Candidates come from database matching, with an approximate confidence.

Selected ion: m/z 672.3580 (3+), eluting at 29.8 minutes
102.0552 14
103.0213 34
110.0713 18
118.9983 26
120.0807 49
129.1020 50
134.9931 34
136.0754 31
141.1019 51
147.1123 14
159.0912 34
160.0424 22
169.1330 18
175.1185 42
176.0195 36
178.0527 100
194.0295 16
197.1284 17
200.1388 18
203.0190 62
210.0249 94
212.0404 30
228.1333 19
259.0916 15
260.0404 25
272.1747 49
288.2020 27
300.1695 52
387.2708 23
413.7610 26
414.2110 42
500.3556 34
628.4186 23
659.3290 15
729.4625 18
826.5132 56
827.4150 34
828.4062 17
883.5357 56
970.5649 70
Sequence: IWNLSENSTSGPTQLVLR (99%)
PTMs: none
Calculated monoisotopic mass: 2014.0484 Da
Error: +1.9 ppm
Share of listed intensity explained: 40%
Bonds covered: 11 of 17
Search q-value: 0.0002
Precursor neutral mass: 2014.052 Da
Labelled peaks: 102.0552 immonium E, 159.0912 immonium W, 175.1185 y1, 272.1747 a2, 288.2020 y2, 300.1695 b2, 387.2708 y3, 413.7610 y7^2, 414.2110 b3, 500.3556 y4, 628.4186 y5, 729.4625 y6, 826.5132 y7, 883.5357 y8, 970.5649 y9

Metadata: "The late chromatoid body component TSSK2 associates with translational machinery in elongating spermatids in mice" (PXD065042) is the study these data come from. The sample under study is from Mus musculus. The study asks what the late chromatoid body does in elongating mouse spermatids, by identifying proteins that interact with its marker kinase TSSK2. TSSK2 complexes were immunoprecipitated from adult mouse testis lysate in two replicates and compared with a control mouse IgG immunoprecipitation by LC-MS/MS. Experimental condition: strain: C57BL/6; material: testis lysate; treatment: anti-TSSK2 immunoprecipitation; extract: co-immunoprecipitation on Protein G beads. The proteins had been digested by trypsin. The spectra come from Q Exactive HF, and fragmentation was by HCD.